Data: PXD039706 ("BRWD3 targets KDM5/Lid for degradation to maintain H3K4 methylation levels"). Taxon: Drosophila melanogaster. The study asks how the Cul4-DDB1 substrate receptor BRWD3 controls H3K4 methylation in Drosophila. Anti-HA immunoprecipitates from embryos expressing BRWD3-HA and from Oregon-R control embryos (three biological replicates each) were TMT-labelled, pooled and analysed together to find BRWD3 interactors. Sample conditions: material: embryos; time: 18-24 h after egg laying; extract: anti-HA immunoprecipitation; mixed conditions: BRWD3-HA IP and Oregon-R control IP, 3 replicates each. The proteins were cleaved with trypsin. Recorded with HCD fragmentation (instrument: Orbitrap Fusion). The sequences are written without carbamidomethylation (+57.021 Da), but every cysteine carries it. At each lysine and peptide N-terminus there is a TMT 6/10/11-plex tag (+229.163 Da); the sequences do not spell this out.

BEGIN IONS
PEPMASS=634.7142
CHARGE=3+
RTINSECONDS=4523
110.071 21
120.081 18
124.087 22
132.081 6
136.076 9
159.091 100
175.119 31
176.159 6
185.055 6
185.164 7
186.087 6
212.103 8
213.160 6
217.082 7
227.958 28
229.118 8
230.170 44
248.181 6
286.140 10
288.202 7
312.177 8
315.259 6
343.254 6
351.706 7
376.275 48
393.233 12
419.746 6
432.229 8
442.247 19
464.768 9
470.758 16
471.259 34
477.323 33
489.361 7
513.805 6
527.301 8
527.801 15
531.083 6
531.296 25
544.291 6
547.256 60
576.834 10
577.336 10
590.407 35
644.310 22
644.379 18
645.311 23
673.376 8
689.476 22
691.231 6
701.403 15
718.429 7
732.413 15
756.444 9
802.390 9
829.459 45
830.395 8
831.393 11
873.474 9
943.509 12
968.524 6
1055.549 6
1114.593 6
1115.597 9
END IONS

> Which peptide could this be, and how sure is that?
- VSDLGQVGEVVITK (firm)

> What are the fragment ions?
* 376.275 = y1
* 829.459 = b6
* 230.170 = whole tag
* 590.407 = y3
* 477.323 = y2
* 531.296 = b3
* 689.476 = y4
* 644.379 = b4
* 701.403 = b5
* 286.140 = int DLG
* 1114.593 = b9
* 968.524 = b8-NH3

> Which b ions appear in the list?
b3, b4, b5, b6 and b9.

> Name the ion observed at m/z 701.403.
m/z 701.403 is identified as b5, representing the first 5 residues (VSDLG), charge 1+.